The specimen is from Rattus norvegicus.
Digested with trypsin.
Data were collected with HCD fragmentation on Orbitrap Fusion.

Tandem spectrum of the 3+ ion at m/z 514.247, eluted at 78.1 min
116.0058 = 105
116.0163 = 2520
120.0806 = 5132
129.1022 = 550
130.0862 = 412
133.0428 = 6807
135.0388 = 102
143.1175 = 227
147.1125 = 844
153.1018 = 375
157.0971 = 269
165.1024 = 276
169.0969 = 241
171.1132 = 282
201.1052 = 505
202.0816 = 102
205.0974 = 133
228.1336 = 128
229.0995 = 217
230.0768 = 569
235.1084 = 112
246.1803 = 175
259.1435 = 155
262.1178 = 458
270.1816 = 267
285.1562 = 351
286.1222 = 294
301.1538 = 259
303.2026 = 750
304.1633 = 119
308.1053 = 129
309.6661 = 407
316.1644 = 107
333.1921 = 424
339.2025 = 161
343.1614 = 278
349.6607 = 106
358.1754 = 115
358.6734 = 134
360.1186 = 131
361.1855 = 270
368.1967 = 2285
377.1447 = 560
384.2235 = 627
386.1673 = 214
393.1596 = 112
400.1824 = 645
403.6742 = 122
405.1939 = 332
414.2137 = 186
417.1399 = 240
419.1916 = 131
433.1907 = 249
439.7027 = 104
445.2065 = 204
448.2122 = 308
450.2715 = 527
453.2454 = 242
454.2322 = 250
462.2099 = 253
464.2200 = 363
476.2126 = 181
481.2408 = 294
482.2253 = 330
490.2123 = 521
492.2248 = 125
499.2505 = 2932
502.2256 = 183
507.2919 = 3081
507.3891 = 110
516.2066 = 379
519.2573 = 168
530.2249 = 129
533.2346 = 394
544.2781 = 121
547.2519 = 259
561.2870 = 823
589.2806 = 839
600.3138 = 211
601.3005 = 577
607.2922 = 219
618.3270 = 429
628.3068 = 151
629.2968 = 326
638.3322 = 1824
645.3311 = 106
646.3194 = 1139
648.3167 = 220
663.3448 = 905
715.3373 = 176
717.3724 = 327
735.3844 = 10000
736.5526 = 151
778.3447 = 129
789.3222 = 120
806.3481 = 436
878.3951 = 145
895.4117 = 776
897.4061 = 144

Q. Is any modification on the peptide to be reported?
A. Yes. Present: carbamidomethylation on C7.

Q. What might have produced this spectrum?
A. VGINDFC(cam)PMGFGVK
Est. probability: 99%
Other candidates: -

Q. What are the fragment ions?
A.
| m/z | ion |
|---|---|
| 147.1125 | y1 |
| 246.1803 | y2 |
| 303.2026 | y3 |
| 450.2715 | y4 |
| 507.2919 | y5 |
| 638.3322 | y6 |
| 735.3844 | y7 |
| 368.1967 | y7++ |
| 895.4117 | y8 |
| 448.2122 | y8++ |
| 157.0971 | b2 |
| 270.1816 | b3 |
| 384.2235 | b4 |
| 499.2505 | b5 |
| 646.3194 | b6 |
| 806.3481 | b7 |
| 130.0862 | y1-NH3 |
| 878.3951 | y8-NH3 |
| 439.7027 | y8-NH3++ |
| 481.2408 | b5-H2O |
| 482.2253 | b5-NH3 |
| 628.3068 | b6-H2O |
| 629.2968 | b6-NH3 |
| 789.3222 | b7-NH3 |
| 129.1022 | a2 |
| 618.3270 | a6 |
| 143.1175 | internal-GI-CO |
| 171.1132 | internal-GI |
| 201.1052 | internal-PM-CO |
| 202.0816 | internal-ND-CO |
| 205.0974 | internal-GF |
| 228.1336 | internal-IN |
| 229.0995 | internal-PM |
| 230.0768 | internal-ND |
| 262.1178 | internal-GFG |
| 285.1562 | internal-GIN |
| 286.1222 | internal-PMG |
| 304.1633 | internal-FGV |
| 308.1053 | internal-FC(cam) |
| 343.1614 | internal-IND |
| 361.1855 | internal-GFGV |
| 377.1447 | internal-NDF |
| 393.1596 | internal-MGFG |
| 400.1824 | internal-GIND |
| 433.1907 | internal-PMGF |
| 490.2123 | internal-PMGFG |
| 589.2806 | internal-PMGFGV |
| 120.0806 | imm. F |
| 133.0428 | imm. C(cam) |

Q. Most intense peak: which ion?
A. What appears at m/z 735.3844 is y7, namely the last 7 residues (PMGFGVK), charge 1+.

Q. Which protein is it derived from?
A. Biglycan (Bgn, P47853), residues 316 to 329.

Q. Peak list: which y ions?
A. y1, y2, y3, y4, y5, y6, y7 and y8.

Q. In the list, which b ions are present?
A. b2, b3, b4, b5, b6 and b7.